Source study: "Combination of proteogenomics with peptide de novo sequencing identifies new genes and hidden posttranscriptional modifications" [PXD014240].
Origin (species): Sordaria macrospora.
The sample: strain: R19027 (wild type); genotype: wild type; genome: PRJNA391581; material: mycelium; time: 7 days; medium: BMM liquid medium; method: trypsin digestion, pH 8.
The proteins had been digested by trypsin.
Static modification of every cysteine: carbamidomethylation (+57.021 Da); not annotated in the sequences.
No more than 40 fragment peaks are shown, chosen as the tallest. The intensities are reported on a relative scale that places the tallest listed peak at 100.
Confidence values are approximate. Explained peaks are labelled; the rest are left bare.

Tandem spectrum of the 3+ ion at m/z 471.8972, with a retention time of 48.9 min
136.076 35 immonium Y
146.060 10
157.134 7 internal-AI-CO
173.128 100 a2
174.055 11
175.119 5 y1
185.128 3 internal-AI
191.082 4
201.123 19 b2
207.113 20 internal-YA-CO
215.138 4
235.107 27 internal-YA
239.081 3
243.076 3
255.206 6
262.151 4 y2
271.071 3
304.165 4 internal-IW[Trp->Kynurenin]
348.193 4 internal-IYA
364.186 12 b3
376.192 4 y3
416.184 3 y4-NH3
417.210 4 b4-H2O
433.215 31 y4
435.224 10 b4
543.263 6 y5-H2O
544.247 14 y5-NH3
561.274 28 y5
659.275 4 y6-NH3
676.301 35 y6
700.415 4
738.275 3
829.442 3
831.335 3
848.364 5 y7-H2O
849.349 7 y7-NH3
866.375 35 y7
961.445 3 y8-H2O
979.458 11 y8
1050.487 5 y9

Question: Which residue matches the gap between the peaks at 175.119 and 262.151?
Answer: The spacing comes out at 87.032. That corresponds to serine (S), residue mass 87.032.

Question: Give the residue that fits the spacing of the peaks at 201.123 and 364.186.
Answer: The gap equals 163.063 and corresponds to tyrosine (Y), which has a residue mass of 163.063.

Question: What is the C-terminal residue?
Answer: Arginine, written R.

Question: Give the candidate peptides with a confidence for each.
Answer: SIYAIW[Trp->Kynurenin]DQGNSR
Match probability: 90%

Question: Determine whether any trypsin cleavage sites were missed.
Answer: None were missed.

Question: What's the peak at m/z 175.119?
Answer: The identity of the m/z 175.119 peak is y1: the last residue (R), charge 1+.

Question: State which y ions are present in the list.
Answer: y1, y2, y3, y4, y5, y6, y7, y8 and y9.

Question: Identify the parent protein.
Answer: Peptidase A1 domain-containing protein (SMACR_07843, A0A8S8ZLD4), residues 428 to 439.